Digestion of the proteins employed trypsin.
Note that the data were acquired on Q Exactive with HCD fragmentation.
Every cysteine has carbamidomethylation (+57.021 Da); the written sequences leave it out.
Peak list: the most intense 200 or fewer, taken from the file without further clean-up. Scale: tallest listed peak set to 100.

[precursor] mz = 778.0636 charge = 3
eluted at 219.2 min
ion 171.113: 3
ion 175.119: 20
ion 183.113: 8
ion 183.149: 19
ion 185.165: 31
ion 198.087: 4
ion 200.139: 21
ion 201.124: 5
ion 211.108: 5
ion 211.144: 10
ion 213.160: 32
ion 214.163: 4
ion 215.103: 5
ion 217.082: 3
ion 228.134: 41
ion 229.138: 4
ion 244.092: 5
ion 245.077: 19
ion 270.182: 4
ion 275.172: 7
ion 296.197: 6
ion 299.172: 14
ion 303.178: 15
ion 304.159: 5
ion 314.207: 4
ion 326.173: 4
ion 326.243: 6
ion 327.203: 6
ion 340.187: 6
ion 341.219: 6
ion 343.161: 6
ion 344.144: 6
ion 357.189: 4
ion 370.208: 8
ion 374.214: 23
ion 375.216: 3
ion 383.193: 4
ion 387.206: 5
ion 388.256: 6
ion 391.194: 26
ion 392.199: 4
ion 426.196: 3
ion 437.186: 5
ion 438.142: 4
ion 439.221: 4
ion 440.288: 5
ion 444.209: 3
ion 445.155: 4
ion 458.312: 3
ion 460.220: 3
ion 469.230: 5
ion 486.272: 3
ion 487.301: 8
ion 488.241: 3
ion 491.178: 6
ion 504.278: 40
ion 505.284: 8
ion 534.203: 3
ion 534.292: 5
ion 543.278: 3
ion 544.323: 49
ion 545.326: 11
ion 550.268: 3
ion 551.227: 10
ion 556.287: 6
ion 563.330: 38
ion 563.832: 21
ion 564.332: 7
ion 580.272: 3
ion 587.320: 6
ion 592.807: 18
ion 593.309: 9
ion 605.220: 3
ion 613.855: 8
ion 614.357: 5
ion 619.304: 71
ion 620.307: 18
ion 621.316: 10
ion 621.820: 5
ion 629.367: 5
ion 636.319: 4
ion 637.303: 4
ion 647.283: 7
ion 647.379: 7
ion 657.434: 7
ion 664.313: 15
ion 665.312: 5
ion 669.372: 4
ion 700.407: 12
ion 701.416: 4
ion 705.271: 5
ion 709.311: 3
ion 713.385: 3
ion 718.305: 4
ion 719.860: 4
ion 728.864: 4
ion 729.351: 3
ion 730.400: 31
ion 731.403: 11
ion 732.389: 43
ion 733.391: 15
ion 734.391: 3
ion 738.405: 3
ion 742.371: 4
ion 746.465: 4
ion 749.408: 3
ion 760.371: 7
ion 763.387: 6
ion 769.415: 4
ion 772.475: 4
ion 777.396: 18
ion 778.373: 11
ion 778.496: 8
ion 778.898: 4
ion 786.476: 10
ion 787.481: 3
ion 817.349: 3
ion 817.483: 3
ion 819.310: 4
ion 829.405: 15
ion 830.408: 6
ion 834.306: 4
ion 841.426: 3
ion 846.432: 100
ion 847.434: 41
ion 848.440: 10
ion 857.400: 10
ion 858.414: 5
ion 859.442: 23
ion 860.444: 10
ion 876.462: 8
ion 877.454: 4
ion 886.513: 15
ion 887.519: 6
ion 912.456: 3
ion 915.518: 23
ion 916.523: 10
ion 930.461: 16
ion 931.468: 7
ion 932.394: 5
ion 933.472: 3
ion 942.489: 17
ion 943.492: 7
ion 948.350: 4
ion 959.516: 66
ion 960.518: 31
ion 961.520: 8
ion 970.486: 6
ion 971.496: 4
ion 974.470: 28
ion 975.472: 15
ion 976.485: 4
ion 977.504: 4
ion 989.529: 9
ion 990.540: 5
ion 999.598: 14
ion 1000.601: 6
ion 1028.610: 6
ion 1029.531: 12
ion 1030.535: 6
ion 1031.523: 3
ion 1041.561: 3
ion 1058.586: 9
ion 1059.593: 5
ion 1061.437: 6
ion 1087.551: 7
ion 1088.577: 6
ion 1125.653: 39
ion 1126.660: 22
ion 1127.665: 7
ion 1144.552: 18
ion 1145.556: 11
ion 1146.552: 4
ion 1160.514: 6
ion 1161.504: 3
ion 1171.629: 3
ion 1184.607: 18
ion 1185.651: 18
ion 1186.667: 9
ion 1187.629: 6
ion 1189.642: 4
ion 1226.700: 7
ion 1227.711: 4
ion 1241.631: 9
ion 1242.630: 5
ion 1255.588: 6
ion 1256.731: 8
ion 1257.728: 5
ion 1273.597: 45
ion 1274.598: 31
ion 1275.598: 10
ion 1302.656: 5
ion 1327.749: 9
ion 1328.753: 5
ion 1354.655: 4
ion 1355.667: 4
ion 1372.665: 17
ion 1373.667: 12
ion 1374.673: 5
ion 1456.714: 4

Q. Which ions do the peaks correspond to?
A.
| m/z | ion |
|---|---|
| 544.323 | y6 |
| 228.134 | b2 |
| 730.400 | y7 |
| 974.470 | y9 |
| 391.194 | b3 |
| 374.214 | y4 |
| 859.442 | y8 |
| 200.139 | a2 |
| 175.119 | y1 |
| 1184.607 | y11 |
| 592.807 | y11++ |
| 664.313 | b5 |
| 975.472 | y9 13C |
| 303.178 | y3 |
| 299.172 | int(GIAG) |
| 731.403 | y7 13C |
| 545.326 | y6 13C |
| 551.227 | b4 |
| 860.444 | y8 13C |
| 1241.631 | y12 |
| 593.309 | y11++ 13C |
| 876.462 | b7 |
| 487.301 | y5 |
| 1087.551 | y10 |
| 647.283 | b5-NH3 |
| 760.371 | b6-NH3 |
| 326.243 | int(LIV) |
| 327.203 | int(IVGG) |
| 1242.630 | y12 13C |
| 665.312 | b5 13C |
| 387.206 | int(CLI) |
| 437.186 | int(YCL) |
| 211.108 | b2-NH3 |
| 392.199 | b3 13C |
| 326.173 | int(PLD) |
| 1456.714 | y15 |
| 636.319 | a5 |
| 438.142 | int(NYC) |
| 357.189 | y4-NH3 |
| 229.138 | b2 13C |
| 719.860 | y15-H2O++ |
| 270.182 | int(IVG) |
| 383.193 | int(GPLD) |
| 728.864 | y15++ |
| 486.272 | int(CLIV) |
| 375.216 | y4 13C |
| 534.203 | b4-NH3 |
| 550.268 | int(YCLI) |
| 841.426 | y8-H2O |

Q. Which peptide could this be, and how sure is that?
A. INYCLIVGGTGPLDEWGIAGAR
Reliability: very high, 99%
Close rivals: nothing close